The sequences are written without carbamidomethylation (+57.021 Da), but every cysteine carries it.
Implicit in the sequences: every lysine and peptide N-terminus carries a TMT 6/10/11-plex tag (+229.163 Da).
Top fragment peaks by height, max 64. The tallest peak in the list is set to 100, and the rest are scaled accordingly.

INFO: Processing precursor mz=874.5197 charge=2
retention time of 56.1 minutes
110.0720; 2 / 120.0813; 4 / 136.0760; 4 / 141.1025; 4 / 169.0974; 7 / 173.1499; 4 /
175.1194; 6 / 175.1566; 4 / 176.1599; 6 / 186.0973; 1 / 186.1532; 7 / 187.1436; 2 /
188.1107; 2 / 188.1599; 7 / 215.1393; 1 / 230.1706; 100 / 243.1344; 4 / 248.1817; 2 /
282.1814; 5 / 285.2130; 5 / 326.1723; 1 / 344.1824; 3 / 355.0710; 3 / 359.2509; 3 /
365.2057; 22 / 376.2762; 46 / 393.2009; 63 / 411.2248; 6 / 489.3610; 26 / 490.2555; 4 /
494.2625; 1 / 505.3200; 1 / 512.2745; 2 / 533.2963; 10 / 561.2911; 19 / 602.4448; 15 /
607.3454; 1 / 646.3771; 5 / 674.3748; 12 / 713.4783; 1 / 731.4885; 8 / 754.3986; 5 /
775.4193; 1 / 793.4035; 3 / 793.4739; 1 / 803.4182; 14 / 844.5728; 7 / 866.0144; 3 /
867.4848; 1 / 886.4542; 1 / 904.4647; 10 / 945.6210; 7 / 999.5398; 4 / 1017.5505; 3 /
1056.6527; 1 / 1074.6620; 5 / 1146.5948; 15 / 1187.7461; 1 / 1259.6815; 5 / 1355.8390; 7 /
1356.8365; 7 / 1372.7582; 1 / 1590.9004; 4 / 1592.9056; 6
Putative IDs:
  M(+31.99)PALETLEILK 0.90
Mods: dioxidation on M1
Chemical formula: C73[13C]8H140N14[15N]2O23S
Monoisotopic mass: 1747.0207 Da
Bonds covered: 10 of 10
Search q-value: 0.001
Organism: Mus musculus
Observed mass: 1747.025 Da
Identified fragments: 230.17 [tag ion], 393.20 [b(1)], 376.28 [y(1)], 489.36 [y(2)], 365.21 [a(1)], 561.29 [b(3)], 602.44 [y(3)], 1146.59 [b(8)], 803.42 [b(5)], 674.37 [b(4)], 904.46 [b(6)], 533.30 [a(3)], 731.49 [y(4)], 169.10 [internal PA], 1356.84 [y(10) iso1], 1355.84 [y(10)], 844.57 [y(5)], 945.62 [y(6)], 411.22 [internal PALE], 646.38 [a(4)], 1259.68 [b(9)], 282.18 [internal PAL], 1074.66 [y(7)], 490.26 [b(2)], 243.13 [internal LE], 141.10 [internal PA-28], 999.54 [b(7)-18], 344.18 [internal LET], 1017.55 [b(7)], 359.25 [y(1)-17], 187.14 [internal TL-28], 512.27 [internal PALET], 886.45 [b(6)-18], 713.48 [y(4)-18], 215.14 [internal TL], 326.17 [internal LET-18], 1372.76 [b(10)], 1187.75 [y(8)], 1056.65 [y(7)-18], 775.42 [a(5)]

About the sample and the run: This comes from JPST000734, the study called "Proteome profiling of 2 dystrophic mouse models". The specimen is from Mus musculus. Experimental condition: strain: C57BL/6 background; material: tibialis anterior muscle; health: mixed: healthy and Duchenne muscular dystrophy models; time: 80 weeks of age; multiplexed genotypes: wild type, mdx, mdx52 (3 mice each); fraction: IEF fraction 54. The protein sample was treated with trypsin for digestion. The spectra come from Q Exactive, and fragmentation was by HCD.